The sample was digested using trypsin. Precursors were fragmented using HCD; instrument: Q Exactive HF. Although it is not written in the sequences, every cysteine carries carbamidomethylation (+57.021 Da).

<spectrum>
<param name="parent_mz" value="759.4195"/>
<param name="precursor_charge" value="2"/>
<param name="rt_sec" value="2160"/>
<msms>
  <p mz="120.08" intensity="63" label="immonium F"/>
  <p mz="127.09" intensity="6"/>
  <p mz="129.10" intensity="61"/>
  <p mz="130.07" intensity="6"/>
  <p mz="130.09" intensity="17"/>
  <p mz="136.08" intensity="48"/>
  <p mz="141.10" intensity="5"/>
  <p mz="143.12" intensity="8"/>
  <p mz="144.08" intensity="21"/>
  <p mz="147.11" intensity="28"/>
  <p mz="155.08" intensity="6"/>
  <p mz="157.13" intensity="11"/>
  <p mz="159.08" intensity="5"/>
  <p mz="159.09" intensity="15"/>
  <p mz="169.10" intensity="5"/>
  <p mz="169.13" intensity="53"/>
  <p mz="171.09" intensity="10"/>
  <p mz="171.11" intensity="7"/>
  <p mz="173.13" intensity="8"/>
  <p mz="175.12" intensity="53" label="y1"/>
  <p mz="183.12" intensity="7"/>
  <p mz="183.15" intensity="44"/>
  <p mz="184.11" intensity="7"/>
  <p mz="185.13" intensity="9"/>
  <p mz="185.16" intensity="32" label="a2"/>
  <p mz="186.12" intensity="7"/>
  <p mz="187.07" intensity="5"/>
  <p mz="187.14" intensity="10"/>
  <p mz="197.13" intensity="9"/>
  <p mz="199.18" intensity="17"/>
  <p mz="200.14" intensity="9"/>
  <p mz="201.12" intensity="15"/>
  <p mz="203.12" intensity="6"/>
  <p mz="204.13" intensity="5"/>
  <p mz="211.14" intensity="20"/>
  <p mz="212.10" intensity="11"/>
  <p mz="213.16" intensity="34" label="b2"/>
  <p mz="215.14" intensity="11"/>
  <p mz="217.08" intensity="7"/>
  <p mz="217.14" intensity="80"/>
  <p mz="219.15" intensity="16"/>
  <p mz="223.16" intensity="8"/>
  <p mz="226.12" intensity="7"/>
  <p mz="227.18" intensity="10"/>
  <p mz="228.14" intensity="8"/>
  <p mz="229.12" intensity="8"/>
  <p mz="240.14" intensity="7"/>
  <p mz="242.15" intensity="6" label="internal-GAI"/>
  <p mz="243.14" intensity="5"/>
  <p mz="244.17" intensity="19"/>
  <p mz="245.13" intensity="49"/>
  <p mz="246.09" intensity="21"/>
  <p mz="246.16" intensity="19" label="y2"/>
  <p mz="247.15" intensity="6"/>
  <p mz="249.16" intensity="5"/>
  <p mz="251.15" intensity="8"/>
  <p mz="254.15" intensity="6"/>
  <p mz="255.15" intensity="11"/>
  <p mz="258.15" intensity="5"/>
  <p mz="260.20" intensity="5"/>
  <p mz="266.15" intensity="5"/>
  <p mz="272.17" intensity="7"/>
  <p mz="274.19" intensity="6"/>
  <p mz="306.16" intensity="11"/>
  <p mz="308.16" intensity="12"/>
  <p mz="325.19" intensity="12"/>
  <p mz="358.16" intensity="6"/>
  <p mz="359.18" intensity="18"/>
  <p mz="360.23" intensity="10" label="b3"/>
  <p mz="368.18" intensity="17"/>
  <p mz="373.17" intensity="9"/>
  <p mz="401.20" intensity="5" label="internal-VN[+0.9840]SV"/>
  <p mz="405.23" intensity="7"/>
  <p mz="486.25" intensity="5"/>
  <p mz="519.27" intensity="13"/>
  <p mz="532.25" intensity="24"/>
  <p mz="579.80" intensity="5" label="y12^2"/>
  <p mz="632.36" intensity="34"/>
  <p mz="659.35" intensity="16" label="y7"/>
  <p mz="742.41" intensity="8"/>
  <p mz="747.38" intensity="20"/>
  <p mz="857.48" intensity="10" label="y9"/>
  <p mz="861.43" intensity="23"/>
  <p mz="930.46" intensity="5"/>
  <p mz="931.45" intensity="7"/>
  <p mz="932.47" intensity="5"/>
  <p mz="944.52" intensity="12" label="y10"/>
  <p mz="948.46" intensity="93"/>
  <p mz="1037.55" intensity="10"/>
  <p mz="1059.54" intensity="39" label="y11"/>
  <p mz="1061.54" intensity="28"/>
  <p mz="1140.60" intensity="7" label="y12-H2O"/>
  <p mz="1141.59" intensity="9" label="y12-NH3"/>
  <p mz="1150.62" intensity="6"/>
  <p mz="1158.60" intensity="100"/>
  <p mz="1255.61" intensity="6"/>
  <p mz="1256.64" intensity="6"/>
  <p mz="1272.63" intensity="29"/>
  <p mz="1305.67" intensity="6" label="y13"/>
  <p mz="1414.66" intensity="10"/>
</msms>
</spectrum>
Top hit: LVFVN[+0.9840]SVVGGAIDAR, very high, 99%
Molecular formula: C68H112N18O21
Precursor error: -0.3 ppm
Bond coverage: 8 of 14
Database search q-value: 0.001
Observed mass: 1516.824 Da
Order taken from the database: L1-V2, G9-D13